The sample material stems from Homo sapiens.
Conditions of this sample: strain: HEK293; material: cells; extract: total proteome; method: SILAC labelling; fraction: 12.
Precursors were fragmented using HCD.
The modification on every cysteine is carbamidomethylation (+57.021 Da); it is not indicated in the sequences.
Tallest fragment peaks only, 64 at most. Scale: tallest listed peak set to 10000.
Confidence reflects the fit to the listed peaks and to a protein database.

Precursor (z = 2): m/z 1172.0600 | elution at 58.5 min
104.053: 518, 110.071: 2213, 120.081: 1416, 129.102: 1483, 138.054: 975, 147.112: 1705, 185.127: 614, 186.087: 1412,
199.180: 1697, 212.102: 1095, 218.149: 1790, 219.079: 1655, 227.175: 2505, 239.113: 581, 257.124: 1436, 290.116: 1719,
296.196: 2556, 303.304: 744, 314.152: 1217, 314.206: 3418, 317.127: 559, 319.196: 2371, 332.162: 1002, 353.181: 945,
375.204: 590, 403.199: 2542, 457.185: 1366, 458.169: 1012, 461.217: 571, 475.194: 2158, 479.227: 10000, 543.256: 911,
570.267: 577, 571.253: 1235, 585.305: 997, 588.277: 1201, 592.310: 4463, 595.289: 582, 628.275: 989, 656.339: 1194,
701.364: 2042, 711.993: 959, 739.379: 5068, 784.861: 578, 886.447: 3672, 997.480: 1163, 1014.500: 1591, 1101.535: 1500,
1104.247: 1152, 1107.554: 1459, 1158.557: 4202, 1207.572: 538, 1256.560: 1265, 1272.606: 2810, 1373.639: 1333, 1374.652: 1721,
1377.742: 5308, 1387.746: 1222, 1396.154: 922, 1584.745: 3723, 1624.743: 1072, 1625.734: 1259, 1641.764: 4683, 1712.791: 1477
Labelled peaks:
479.227,y4
739.379,y6
1641.764,y15
592.310,y5
1158.557,y10
1584.745,y14
886.447,y7
314.206,b3
1272.606,y11
296.196,b3-H2O
403.199,internal LSMA
227.175,b2
319.196,y3
701.364,b7
218.149,y2
1374.652,y12 M+1
290.116,internal SMA
147.112,y1
199.180,a2
219.079,internal SM
1014.500,y8
1101.535,y9
129.102,y1-H2O
1712.791,y16
257.124,internal ANA
120.081,imm. F
186.087,internal AN
1373.639,y12
1625.734,y15-NH3 M+1
314.152,internal LSM-H2O
997.480,y8-NH3
212.102,internal PN
1624.743,y15-NH3
332.162,internal LSM
461.217,y4-H2O
317.127,internal MAN
104.053,imm. M
Shortlist: {"ILSMANAGPNTNGSQFFICTAK at M+1": "90%"}
Modified residues: only the fixed ones | Theoretical neutral mass: 2341.1195 Da | Explained intensity: 72%